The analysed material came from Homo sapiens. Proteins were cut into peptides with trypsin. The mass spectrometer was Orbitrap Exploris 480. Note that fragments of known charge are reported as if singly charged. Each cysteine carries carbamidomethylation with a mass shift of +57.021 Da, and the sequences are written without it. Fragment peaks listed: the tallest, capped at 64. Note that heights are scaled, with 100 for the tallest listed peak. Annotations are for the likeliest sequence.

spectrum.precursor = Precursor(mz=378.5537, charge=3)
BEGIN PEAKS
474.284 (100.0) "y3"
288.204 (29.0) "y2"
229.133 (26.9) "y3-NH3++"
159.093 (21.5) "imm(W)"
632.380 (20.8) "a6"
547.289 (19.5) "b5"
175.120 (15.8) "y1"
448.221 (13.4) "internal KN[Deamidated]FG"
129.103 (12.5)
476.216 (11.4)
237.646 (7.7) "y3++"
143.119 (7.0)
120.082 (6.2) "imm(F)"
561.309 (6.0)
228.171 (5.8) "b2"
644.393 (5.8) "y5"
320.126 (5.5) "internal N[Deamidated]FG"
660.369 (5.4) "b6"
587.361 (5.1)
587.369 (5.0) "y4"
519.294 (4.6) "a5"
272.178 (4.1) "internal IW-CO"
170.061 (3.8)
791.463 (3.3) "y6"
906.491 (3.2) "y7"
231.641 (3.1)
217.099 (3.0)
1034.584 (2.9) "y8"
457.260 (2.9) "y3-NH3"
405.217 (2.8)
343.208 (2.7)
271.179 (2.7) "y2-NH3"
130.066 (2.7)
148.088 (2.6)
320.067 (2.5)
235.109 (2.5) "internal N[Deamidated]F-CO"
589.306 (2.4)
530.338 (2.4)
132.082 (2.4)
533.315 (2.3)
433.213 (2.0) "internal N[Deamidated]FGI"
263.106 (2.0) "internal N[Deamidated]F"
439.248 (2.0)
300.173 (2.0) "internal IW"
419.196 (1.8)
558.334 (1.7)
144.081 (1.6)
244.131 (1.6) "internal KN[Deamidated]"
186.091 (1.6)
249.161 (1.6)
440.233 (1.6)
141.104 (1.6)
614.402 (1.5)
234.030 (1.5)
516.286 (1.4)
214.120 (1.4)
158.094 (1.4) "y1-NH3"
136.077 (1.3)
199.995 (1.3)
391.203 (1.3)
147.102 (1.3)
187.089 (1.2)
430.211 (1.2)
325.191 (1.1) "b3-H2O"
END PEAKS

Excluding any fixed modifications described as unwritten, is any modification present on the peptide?
Yes. To report: deamidation on N3.

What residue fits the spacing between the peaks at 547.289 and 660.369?
Delta = 113.080; match: leucine or isoleucine (L/I) (residue mass 113.084).

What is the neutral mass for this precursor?
With 1.00728 as the proton mass, (m/z − 1.00728) × 3 = 1132.639 Da.

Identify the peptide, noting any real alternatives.
- VKN[Deamidated]FGIWLR [high, 99%]

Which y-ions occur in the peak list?
y1, y2, y3, y4, y5, y6, y7 and y8.

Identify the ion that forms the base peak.
The ion at m/z 474.284 is y3, corresponding to the last 3 residues (WLR), charge 1+.

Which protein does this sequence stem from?
Large ribosomal subunit protein eL20 (RPL18A, Q02543), residues 75 to 83.